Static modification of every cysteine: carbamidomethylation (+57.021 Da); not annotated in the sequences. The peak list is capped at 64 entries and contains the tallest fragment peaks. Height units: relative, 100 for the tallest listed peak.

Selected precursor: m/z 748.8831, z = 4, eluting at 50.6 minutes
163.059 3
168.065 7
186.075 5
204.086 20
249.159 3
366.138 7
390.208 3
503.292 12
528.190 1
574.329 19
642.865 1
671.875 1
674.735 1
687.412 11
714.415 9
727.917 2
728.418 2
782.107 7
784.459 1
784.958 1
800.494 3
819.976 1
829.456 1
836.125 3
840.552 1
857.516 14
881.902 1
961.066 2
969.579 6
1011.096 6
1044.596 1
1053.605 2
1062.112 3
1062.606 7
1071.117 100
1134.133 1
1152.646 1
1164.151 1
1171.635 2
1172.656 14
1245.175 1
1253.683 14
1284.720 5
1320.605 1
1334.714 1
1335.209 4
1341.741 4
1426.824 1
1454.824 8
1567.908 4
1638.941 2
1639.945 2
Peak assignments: {"y3": 390.208, "y4": 503.292, "y5": 574.329, "y6": 687.412, "y7": 800.494, "y8": 857.516, "y13": 1426.824, "HexNAc-2H2O oxonium": 168.065, "HexNAc-H2O oxonium": 186.075, "HexNAc oxonium": 204.086, "HexHexNAc oxonium": 366.138, "Hex2HexNAc oxonium": 528.190, "Y1^3+": 714.415, "Y2^3+": 782.107, "Y3^3+": 836.125, "Y0^2+": 969.579, "Y1^2+": 1071.117, "Y2^2+": 1172.656, "Y3^2+": 1253.683, "Y4^2+": 1334.714, "Y4^2+ M+1": 1335.209}
Suggested sequence: KLRN[+1054.3700]LTNQLGLLAINTR
Reliability: high
Modified residues: an N-glycan of composition HexNAc2Hex4 on N4; Calculated mass: 2991.5235 Da; Mass error: -6.7 ppm; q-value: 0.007; Taxon: Mus musculus; Precursor neutral mass: 2991.503 Da

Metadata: The sample is from Mus musculus. Experimental condition: material: neutrophils; treatment: fMLP; bait GST-Rac1-G15A; extract: GST-Rac1-G15A pull-down, high-pH reversed-phase fractions. Digested with trypsin. Tandem mass spectra were obtained on Orbitrap Fusion Lumos by means of HCD fragmentation.